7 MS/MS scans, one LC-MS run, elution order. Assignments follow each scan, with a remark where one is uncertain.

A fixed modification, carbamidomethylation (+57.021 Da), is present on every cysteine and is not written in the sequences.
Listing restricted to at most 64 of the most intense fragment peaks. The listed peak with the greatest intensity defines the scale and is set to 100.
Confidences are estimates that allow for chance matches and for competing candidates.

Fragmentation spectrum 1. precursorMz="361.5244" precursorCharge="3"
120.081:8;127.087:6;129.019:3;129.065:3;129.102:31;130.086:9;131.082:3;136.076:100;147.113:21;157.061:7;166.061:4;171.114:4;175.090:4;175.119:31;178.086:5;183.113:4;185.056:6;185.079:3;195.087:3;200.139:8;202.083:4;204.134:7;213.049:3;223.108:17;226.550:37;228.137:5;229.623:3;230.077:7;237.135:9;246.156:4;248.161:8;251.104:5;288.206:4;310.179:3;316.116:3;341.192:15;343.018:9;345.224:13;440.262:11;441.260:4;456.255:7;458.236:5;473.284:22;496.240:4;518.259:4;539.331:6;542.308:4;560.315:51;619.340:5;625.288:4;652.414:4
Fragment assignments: 147.113 -> y(1); 204.134 -> y(2); 341.192 -> y(3); 440.262 -> y(4); 539.331 -> y(5); 652.414 -> y(6); 202.083 -> b(2); 129.102 -> y(1)-H2O; 130.086 -> y(1)-NH3; 185.056 -> b(2)-NH3; 625.288 -> b(6)-H2O
Candidates:
1. SNDNLVVHGK (0.99)
Mods: none
Elemental formula: C45H75N15O16
Calculated mass: 1081.5516 Da
Residues whose order the peaks leave open: S1-N2, D3-N4

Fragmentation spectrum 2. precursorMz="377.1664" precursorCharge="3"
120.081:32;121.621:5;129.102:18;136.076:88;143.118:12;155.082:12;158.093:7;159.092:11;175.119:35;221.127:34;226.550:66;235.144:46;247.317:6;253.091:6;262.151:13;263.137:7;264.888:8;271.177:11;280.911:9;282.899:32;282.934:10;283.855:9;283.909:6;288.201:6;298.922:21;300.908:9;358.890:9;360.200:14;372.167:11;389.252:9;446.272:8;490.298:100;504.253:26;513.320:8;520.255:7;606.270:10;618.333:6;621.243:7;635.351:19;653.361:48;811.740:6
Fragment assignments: 175.119 -> y(1); 360.200 -> y(3); 606.270 -> y(5); 372.167 -> y(6)^2; 158.093 -> y(1)-NH3; 621.243 -> b(5)-H2O; 159.092 -> W immonium
Candidates:
1. EAWHDMGQR (0.90)
Mods: none
Elemental formula: C47H68N16O15S
Calculated mass: 1128.4771 Da
Residues whose order the peaks leave open: E1-W3, D5-M6, G7-Q8

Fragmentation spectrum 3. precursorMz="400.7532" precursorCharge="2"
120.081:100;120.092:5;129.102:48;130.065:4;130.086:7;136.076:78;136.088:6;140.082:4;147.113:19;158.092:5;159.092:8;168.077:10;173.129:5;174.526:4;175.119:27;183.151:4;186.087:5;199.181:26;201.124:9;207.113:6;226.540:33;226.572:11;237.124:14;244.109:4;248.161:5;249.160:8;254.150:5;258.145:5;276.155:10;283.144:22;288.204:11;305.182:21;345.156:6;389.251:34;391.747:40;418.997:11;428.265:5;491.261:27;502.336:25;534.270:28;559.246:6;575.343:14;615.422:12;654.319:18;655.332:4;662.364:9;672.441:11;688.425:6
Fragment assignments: 175.119 -> y(1); 288.204 -> y(2); 389.251 -> y(3); 502.336 -> y(4); 615.422 -> y(5); 672.441 -> y(6); 186.087 -> b(2); 168.077 -> b(2)-H2O; 158.092 -> a(2); 391.747 -> prec-H2O^2
Candidates:
1. QGLLTIR (0.99)
Mods: none
Elemental formula: C35H65N11O10
Calculated mass: 799.4916 Da
Residues whose order the peaks leave open: none

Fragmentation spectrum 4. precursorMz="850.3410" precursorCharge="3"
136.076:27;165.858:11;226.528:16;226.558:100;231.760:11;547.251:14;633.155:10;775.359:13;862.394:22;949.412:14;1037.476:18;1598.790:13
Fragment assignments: 547.251 -> y(5); 775.359 -> y(7); 862.394 -> y(8); 949.412 -> y(9); 136.076 -> Y immonium
Candidates:
1. YEWDKEEDDTSDSSSDIDEGAR (0.60)

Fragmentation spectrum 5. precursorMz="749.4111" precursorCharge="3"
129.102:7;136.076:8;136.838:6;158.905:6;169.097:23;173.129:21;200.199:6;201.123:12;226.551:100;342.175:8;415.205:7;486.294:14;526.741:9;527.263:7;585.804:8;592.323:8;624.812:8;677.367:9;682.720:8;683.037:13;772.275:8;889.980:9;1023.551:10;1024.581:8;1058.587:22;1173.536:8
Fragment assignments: 486.294 -> y(4); 1058.587 -> y(9); 889.980 -> y(15)^2; 1023.551 -> y(18)^2; 201.123 -> b(2); 129.102 -> y(1)-H2O; 173.129 -> a(2); 342.175 -> internal VNQ; 136.076 -> Y immonium
Candidates:
1. VTPAVNQVELHPYLAQPELK (0.60)

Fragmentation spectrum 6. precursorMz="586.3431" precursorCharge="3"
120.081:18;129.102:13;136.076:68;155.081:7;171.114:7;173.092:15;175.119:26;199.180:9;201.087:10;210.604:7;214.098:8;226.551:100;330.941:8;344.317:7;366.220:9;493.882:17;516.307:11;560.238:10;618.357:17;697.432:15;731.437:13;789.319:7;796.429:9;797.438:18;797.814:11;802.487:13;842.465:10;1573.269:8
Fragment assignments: 175.119 -> y(1); 618.357 -> y(5); 731.437 -> y(6); 366.220 -> y(6)^2; 802.487 -> y(7); 201.087 -> b(2); 842.465 -> b(8); 173.092 -> a(2)
Candidates:
1. AETALKDILALSDKLR (0.90)
Mods: none
Elemental formula: C77H137N21O25
Calculated mass: 1756.0094 Da
Residues whose order the peaks leave open: A1-E2, T3-I8, S12-L15

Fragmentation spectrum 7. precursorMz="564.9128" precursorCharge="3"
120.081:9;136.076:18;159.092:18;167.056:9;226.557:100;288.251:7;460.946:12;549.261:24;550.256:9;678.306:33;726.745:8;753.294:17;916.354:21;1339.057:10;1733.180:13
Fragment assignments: 549.261 -> y(4); 678.306 -> y(5); 753.294 -> b(7); 916.354 -> b(8); 136.076 -> Y immonium; 159.092 -> W immonium
Candidates:
1. DWGHAADYVEGMWR (0.90)
Mods: none
Elemental formula: C76H101N21O22S
Calculated mass: 1691.7151 Da
Residues whose order the peaks leave open: D1-D7, G11-R14

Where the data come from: The material is from Fomitopsis pinicola. Digestion: trypsin. Mass spectrometer used: Orbitrap Exploris 480.